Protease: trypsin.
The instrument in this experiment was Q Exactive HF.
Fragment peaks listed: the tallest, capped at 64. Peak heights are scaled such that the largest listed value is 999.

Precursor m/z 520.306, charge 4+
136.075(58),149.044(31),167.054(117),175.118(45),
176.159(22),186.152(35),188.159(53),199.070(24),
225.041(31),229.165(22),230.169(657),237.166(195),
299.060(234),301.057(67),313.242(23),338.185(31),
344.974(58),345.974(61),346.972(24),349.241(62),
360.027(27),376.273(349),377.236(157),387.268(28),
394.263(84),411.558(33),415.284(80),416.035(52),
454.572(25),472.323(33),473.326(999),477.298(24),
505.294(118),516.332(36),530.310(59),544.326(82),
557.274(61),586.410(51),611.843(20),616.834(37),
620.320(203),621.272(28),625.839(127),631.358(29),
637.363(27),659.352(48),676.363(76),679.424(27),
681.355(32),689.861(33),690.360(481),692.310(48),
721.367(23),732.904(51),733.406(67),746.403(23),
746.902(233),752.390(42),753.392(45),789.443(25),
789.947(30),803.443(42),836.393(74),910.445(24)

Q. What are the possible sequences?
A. (+229.16)-FQDTDGK(+229.16)ELLPK(+229.16)
Confidence in the match: 0.99
Alternatives: none close

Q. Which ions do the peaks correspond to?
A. 473.326 (y2) | 230.169 (cleaved tag) | 690.360 (b8++) | 376.273 (y1) | 746.902 (b9++) | 620.320 (b3) | 237.166 (y2++) | 377.236 (b1) | 625.839 (b7++) | 505.294 (b2) | 544.326 (int. GK(+229.16)E) | 415.284 (int. GK(+229.16)) | 836.393 (b5) | 349.241 (a1) | 530.310 (int. DGK(+229.16)) | 586.410 (y3) | 659.352 (int. DGK(+229.16)E) | 803.443 (b10++) | 616.834 (b7-H2O++) | 681.355 (b8-H2O++) | 631.358 (int. TDGK(+229.16)) | 679.424 (y8++) | 477.298 (a2) | 721.367 (b4)
Probable second peptide in the scan: (+229.16)-M(+15.99)EDALDSYVIR [z=3] - 175.118 (y1) | 387.268 (y3) | 621.272 (b3) | 637.363 (y5) | 692.310 (b4) | 752.390 (y6)